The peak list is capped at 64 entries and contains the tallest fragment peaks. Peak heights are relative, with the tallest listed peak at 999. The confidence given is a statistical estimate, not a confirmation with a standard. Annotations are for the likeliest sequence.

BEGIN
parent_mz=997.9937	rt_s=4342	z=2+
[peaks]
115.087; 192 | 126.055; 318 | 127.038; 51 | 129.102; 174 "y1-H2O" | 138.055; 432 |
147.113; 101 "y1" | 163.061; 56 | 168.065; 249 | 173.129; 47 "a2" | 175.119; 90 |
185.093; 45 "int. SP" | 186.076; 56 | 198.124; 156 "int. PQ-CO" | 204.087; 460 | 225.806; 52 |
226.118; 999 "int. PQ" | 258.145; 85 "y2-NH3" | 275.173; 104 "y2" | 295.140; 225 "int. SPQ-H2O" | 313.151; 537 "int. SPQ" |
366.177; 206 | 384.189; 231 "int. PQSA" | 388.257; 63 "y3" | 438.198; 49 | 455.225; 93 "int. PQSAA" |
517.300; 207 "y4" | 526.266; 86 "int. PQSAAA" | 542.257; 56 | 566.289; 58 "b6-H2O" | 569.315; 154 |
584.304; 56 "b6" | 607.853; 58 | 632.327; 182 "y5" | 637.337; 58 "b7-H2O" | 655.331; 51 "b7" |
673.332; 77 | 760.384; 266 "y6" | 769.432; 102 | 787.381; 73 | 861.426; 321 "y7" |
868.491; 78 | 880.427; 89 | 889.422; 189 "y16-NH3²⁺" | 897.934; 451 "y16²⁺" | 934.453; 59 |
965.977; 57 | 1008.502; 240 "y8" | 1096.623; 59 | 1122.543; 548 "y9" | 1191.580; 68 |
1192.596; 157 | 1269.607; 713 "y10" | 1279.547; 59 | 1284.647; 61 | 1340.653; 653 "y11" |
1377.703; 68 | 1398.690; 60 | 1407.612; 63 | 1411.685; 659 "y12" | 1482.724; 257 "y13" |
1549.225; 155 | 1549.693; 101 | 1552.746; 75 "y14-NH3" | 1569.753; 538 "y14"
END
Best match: LSPQSAAAFNFTQDELQK
Confidence: 99%
Modifications: none | Chemical formula: C88H135N23O30 | Calculated monoisotopic mass: 1993.9745 Da | Precursor mass error: -0.8 ppm | Intensity explained: 69% | Backbone bonds with an ion: 15 of 17 | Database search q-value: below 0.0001 | Residues the ladder does not order: L1-S2, P3-Q4

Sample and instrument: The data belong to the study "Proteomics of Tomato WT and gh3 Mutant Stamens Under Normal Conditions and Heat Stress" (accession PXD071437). Species: Solanum lycopersicum. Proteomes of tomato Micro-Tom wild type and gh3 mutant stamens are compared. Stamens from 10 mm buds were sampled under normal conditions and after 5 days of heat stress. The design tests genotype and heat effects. Recorded for this sample: strain: Micro-Tom; material: stamens from 10 mm floral buds. Digestion enzyme: trypsin. MS/MS acquired on Q Exactive.